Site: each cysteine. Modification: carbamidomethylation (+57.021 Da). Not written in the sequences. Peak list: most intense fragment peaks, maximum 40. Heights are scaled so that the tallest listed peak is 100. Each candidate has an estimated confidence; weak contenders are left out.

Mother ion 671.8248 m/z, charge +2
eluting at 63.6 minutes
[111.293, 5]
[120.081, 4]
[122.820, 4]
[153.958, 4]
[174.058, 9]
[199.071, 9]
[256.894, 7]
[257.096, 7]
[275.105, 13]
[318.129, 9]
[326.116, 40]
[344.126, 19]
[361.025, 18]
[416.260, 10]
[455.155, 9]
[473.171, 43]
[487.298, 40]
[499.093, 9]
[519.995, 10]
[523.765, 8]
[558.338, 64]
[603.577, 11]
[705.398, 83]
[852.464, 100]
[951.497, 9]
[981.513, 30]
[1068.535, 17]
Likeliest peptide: [+42.0106]-MTSEFFAAQLR - 0.99
Modifications: acetylation on the N-terminus
Theoretical neutral mass: 1341.6387 Da
Mass error: -2.7 ppm
Intensity explained: 76%
Cleavages seen: 8 of 10
Stretches of unproven order: Q9-R11
Peak annotations: 120.081 imm F; 174.058 b1+; 257.096 b2-H2O+; 275.105 b2+; 318.129 int. TSE; 344.126 b3-H2O+; 416.260 y3+; 473.171 b4-H2O+; 487.298 y4+; 558.338 y5+; 705.398 y6+; 852.464 y7+; 981.513 y8+; 1068.535 y9+

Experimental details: This one is from Homo sapiens. Method used for fragmentation: HCD.